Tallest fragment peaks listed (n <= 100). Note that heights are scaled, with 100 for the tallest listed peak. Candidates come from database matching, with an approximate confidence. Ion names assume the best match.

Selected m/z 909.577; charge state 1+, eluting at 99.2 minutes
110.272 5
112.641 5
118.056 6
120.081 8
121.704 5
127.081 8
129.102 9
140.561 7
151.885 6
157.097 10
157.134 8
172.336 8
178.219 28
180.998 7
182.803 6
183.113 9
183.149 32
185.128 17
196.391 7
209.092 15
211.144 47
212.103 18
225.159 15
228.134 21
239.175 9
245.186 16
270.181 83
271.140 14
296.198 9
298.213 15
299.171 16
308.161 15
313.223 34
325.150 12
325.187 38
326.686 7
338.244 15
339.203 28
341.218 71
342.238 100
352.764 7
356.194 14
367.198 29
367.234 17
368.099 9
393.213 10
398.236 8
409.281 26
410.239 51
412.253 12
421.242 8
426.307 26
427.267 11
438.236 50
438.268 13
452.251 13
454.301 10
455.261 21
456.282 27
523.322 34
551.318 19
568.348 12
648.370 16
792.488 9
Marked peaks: 245.19 -> y2, 342.24 -> y3, 456.28 -> y4, 157.10 -> b2, 270.18 -> b3, 341.22 -> b4, 454.30 -> b5, 568.35 -> b6, 438.27 -> y4-H2O, 551.32 -> b6-NH3, 648.37 -> b7-NH3, 129.10 -> a2, 313.22 -> a4, 426.31 -> a5, 298.21 -> internal LAL, 299.17 -> internal ALN, 325.19 -> internal LNP, 412.25 -> internal LALN
Putative peptide: GVLALNPLL
Confidence: 85%
Other possibilities: LNLNIPIL (10%)
The evidence is split between these peptides.
Calculated mass: 908.5695 Da
Backbone bonds with an ion: 6 of 8
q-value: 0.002
Species: Homo sapiens
Precursor neutral mass: 908.570 Da

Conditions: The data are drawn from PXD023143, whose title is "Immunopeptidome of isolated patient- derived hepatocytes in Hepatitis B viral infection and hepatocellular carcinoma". The sample was obtained from Homo sapiens. Sample details: extract: HLA-I bound peptides (immunoprecipitation). Note that the peptides were measured with no protease digestion. Peptides were fragmented with HCD and the spectra were recorded on Orbitrap Fusion Lumos.